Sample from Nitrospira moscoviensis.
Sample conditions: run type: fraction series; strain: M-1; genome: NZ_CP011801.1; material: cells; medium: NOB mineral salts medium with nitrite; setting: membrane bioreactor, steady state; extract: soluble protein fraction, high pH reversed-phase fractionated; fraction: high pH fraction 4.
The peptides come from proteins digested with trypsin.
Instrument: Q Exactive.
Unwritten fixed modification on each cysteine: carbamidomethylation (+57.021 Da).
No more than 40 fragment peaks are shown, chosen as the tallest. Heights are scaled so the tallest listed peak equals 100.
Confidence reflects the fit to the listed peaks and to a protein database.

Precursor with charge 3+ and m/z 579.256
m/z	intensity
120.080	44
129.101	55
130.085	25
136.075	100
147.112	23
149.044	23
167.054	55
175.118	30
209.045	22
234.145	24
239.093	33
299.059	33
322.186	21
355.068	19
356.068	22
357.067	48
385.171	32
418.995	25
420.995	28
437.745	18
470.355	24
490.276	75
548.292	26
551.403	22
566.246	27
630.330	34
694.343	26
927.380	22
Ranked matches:
1) HHQYPSYEGM(ox)PAFR 90%
Modified residues: oxidation on M10
Chemical formula: C78H106N22O22S
Monoisotopic mass: 1734.7573 Da
Share of listed intensity explained: 41%
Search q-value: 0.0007
Measured neutral mass: 1734.746 Da
Annotation: 175.118 [y_1] | 322.186 [y_2] | 490.276 [y_4] | 694.343 [y_6] | 566.246 [b_4] | 630.330 [y_6-CH4SO] | 385.171 [b_3-H2O] | 120.080 [imm(F)] | 136.075 [imm(Y)]